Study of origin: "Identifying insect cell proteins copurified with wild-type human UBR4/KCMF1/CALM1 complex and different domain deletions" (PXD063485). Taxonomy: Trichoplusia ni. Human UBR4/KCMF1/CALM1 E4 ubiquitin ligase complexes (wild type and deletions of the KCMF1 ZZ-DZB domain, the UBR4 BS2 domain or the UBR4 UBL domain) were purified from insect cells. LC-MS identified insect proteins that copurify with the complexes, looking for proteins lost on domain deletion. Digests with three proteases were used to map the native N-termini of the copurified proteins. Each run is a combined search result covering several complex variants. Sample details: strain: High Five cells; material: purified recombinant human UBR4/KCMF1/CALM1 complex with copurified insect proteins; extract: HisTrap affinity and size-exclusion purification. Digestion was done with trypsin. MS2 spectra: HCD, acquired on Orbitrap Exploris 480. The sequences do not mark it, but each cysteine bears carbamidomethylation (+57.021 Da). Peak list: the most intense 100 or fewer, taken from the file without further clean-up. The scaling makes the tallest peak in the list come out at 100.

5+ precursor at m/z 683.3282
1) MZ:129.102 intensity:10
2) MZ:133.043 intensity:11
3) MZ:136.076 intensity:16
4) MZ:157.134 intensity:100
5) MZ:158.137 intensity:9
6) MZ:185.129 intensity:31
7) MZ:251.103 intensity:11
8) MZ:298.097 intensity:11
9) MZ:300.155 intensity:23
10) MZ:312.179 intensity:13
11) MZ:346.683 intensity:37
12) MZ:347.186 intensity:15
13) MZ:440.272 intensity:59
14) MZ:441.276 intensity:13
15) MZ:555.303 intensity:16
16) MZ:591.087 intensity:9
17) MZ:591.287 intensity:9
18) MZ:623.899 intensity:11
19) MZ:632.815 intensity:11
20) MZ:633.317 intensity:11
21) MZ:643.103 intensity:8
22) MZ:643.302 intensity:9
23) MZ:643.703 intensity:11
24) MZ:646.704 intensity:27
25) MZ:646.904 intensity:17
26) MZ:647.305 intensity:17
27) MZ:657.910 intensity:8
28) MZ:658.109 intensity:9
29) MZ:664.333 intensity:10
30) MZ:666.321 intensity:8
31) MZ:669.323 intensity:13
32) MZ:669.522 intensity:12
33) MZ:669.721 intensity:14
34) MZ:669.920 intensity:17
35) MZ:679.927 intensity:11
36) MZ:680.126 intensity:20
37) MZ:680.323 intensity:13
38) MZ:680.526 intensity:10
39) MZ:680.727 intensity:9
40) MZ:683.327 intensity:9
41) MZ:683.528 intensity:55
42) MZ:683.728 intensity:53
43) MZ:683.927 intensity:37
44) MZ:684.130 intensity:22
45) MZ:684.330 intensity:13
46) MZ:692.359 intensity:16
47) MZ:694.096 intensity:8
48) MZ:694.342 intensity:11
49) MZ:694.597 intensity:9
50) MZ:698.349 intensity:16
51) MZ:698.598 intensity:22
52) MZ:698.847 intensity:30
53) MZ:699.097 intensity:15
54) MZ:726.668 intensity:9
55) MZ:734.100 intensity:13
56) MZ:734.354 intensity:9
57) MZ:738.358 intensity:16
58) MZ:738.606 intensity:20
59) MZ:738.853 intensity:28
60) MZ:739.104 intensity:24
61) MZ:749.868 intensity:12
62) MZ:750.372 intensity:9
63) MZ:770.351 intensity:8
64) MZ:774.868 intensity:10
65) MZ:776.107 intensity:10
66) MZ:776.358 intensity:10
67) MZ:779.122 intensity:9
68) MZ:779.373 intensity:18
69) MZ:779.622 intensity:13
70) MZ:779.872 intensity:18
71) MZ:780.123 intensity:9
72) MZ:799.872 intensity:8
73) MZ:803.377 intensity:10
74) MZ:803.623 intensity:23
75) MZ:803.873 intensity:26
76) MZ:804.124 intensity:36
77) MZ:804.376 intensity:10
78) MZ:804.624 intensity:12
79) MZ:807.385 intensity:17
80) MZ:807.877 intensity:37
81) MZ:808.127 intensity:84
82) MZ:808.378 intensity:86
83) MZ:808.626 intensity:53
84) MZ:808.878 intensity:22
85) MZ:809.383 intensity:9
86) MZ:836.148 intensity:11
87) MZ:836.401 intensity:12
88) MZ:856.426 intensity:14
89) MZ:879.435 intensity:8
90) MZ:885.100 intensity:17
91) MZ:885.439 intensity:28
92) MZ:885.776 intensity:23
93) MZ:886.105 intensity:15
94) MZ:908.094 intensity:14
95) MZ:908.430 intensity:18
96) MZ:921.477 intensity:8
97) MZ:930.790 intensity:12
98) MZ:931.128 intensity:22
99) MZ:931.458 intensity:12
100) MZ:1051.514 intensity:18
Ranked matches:
1. ALDYCHSMGIMHRDVKPHNVMIDHDHRK	very strong
Mods: only the fixed ones
Formula: C144H226N48O41S4
Calculated monoisotopic mass: 3411.5958 Da
Precursor error: +2.6 ppm
Share of listed intensity explained: 33%
Bonds covered: 11 of 27
Observed mass: 3411.605 Da
Assigned peaks: [(129.102, "y1-H2O+"), (133.043, "immonium C(cam)"), (136.076, "immonium Y"), (157.134, "a2+"), (158.137, "a2+ isotope"), (185.129, "b2+"), (300.155, "b3+"), (346.683, "y5++"), (347.186, "y5++ isotope"), (440.272, "y3+"), (441.276, "y3+ isotope"), (555.303, "y4+"), (632.815, "y10++"), (633.317, "y10++ isotope"), (679.927, "parent-NH3^5"), (680.126, "parent-NH3^5 isotope"), (680.323, "parent-NH3^5 2nd isotope"), (680.526, "parent-NH3^5 3rd isotope"), (683.327, "parent^5"), (692.359, "y5+"), (749.868, "y12++"), (750.372, "y12++ isotope"), (807.385, "y6+"), (885.100, "y22+++"), (885.439, "y22+++ isotope"), (885.776, "y22+++ 2nd isotope"), (886.105, "y22+++ 3rd isotope"), (930.790, "y23+++"), (931.128, "y23+++ isotope"), (931.458, "y23+++ 2nd isotope"), (1051.514, "y8+")]